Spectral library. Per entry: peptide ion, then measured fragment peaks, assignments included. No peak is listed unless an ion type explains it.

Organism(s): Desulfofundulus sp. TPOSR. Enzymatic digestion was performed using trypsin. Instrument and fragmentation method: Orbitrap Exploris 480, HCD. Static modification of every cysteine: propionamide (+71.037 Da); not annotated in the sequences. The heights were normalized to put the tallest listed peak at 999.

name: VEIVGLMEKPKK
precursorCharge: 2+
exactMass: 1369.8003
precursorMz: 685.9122
mz_values: [102.056, 129.103, 130.087, 147.114, 201.124, 229.119, 342.203, 372.262, 399.227, 431.200, 465.781, 500.356, 515.315, 571.855, 629.402, 636.378, 760.443, 873.536, 912.548, 930.548, 1142.705]
intensity_values: [72, 280, 52, 94, 264, 999, 505, 175, 105, 77, 60, 152, 101, 248, 104, 105, 238, 131, 49, 996, 249]
ann: ["Imm-E", "y1-H2O+", "y1-NH3+", "y1+", "a2+", "b2+", "b3+", "y3+", "int. EIVG", "int. GLME", "y8++", "y4+", "y9++", "y10++", "y5+", "y11++", "y6+", "y7+", "y8-H2O+", "y8+", "y10+"]
Confidence: 0.99